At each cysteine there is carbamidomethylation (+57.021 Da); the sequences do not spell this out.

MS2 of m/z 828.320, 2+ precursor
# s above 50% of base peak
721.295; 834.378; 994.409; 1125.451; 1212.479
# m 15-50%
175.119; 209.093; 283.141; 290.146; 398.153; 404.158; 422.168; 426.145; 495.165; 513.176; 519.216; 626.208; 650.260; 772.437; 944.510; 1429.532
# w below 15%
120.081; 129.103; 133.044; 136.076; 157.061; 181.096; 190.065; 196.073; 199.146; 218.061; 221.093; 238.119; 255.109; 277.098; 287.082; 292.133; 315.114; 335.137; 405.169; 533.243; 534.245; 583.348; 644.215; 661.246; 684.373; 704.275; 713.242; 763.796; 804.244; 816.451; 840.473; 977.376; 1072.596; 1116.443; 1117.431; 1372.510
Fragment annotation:
133.044 imm(C(cam))
175.119 y1
190.065 int(GC-CO)
209.093 b2-H2O
218.061 int(GC)
290.146 y2
315.114 int(PGC)
405.169 y3
426.145 b4-H2O
513.176 b5-H2O
519.216 y4
644.215 b6-H2O
650.260 y5
721.295 y6
763.796 y13(2+)
804.244 b7-H2O
834.378 y7
977.376 y8-NH3
994.409 y8
1125.451 y9
1212.479 y10
1372.510 y11
1429.532 y12
Ranking:
- EPGCSMCLAMNDDR	99%
PTMs: only the fixed ones; Chemical formula: C62H102N20O25S4; Monoisotopic mass: 1654.6208 Da; Share of listed intensity explained: 64%; Cleavages seen: 13 of 13; Taxon: Brucella abortus

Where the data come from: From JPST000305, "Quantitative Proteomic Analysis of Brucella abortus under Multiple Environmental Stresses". Source species: Brucella abortus. Conditions of this sample: strain: 104-M; material: cells. Enzymatic digestion was performed using trypsin. Instrument for these spectra: Q Exactive.